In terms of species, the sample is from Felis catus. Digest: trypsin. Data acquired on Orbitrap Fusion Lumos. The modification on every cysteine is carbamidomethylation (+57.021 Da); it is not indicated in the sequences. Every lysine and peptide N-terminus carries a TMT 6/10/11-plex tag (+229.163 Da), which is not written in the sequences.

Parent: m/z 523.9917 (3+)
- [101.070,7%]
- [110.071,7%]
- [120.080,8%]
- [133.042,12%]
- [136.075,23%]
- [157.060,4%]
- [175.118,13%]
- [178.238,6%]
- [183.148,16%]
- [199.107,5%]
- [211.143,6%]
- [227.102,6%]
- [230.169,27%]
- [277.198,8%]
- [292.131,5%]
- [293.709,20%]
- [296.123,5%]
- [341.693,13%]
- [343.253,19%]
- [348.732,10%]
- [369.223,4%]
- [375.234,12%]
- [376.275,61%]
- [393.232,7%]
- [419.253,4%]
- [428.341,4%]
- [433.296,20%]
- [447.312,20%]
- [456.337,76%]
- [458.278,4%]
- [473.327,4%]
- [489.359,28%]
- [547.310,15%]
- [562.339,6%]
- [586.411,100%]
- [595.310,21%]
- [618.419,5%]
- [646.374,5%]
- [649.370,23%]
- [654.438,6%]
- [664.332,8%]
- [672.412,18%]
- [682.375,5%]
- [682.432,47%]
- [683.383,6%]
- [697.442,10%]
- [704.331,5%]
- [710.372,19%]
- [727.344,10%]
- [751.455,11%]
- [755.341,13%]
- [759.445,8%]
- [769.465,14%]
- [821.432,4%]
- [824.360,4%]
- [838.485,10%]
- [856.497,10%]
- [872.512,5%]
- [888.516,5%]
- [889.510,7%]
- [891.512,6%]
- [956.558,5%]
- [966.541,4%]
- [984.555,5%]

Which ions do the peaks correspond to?
- immonium Q, 101.070
- LP-28 internal, 183.148
- PE-28 internal, 199.107
- LP internal, 211.143
- PE internal, 227.102
- tag ion, 230.169
- y3^2+, 293.709
- b1, 343.253
- y1, 376.275
- a2, 428.341
- b2, 456.337
- y2, 489.359
- y3, 586.411
- a4, 654.438
- b4, 682.432
- y4-17, 697.442
- b5-18, 751.455
- b5, 769.465
- b6-18, 838.485
- b6, 856.497
- a7, 956.558
- b7-18, 966.541
- b7, 984.555

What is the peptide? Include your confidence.
- LLPESSQPLK (very strong)

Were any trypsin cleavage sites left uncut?
No missed cleavages.

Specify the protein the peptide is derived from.
Thioredoxin domain-containing protein (TMX1, A0ABI7WIG3), residues 222 to 231.

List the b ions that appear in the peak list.
b1, b2, b4, b5, b6 and b7.

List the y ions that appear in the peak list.
y1, y2 and y3.